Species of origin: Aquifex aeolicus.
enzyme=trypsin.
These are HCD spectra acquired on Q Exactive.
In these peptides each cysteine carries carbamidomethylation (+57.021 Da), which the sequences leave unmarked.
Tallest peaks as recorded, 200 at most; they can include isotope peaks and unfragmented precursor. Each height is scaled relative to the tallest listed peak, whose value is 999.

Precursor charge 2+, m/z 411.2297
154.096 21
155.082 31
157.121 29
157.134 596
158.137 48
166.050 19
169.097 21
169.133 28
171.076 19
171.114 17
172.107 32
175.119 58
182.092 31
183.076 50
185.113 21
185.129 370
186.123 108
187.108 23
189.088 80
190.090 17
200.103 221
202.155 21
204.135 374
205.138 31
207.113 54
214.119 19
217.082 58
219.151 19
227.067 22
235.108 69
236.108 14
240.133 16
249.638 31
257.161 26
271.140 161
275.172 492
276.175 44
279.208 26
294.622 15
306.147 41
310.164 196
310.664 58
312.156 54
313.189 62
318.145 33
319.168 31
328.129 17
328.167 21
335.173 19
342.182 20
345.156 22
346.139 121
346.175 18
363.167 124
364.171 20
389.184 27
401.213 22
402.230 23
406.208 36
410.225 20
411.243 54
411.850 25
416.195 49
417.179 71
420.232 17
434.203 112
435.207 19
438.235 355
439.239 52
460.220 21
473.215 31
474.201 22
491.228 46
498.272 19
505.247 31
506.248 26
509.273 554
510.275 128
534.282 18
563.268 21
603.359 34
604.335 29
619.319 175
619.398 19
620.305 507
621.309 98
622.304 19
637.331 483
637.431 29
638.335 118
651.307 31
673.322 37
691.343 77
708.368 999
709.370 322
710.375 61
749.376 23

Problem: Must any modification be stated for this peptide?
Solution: No.

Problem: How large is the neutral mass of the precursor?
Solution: 820.445 Da, the result of (m/z minus 1.00728) times 2.

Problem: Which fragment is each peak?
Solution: 204.14 = y(2) +GK, 275.17 = y(3) +A, 438.24 = y(4) +Y, 509.27 = y(5) +A, 637.33 = y(6) +Q, 319.17 = y(6)(2+), 708.37 = y(7) +A, 185.13 = b(2) +IA, 313.19 = b(3) +Q, 186.12 = y(2)-18, 187.11 = y(2)-17, 257.16 = y(3)-18, 620.31 = y(6)-17, 691.34 = y(7)-17, 346.18 = y(7)-17(2+), 157.13 = a(2), 172.11 = int AQ-28, 200.10 = int AQ, 207.11 = int AY-28, 235.11 = int AY, 271.14 = int AQA, 306.15 = int AYA, 363.17 = int QAY, 434.20 = int AQAY, 158.14 = a(2) isotope, 205.14 = y(2) isotope, 276.18 = y(3) isotope, 364.17 = int QAY isotope, 435.21 = int AQAY isotope, 439.24 = y(4) isotope, 510.28 = y(5) isotope, 621.31 = y(6)-17 isotope, 638.34 = y(6) isotope, 709.37 = y(7) isotope, 710.38 = y(7) 2nd isotope

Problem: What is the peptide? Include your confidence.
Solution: IAQAYAGK (confidence 99%)

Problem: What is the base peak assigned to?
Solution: The signal at m/z 708.368 is annotated y(7): the last 7 residues (AQAYAGK), charge 1+.

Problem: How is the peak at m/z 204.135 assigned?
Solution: You are looking at y(2) at m/z 204.135, which corresponds to the last 2 residues (GK), charge 1+.